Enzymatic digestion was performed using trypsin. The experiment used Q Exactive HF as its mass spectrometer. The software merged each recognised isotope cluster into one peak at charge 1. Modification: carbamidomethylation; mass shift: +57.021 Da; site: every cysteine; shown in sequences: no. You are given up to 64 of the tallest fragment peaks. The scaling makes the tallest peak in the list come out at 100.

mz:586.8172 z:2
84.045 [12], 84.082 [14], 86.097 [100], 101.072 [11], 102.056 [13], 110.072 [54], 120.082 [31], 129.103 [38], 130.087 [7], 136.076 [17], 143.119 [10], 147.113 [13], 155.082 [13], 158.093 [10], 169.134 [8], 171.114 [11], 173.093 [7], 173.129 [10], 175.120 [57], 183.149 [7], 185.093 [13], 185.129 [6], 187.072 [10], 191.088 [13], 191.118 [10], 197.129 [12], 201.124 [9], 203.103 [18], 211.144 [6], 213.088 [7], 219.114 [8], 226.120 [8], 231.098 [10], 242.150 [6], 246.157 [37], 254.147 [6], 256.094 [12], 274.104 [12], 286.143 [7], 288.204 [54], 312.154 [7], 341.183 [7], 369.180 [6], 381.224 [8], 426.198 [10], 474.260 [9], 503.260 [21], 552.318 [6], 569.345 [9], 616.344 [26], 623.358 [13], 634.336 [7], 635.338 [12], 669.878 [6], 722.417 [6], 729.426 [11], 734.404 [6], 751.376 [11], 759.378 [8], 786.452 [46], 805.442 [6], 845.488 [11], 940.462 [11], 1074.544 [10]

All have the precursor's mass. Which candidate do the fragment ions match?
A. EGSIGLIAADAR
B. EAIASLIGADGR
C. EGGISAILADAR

A = EGSIGLIAADAR.

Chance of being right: 0.99
Assignments:
84.05	immonium E-H2O
86.10	immonium L/I
102.06	a1
158.09	y1-NH3
175.12	y1
187.07	b2
246.16	y2
256.09	b3-H2O
274.10	b3
369.18	b4-H2O
426.20	b5-H2O
503.26	y5
616.34	y6
729.43	y7
786.45	y8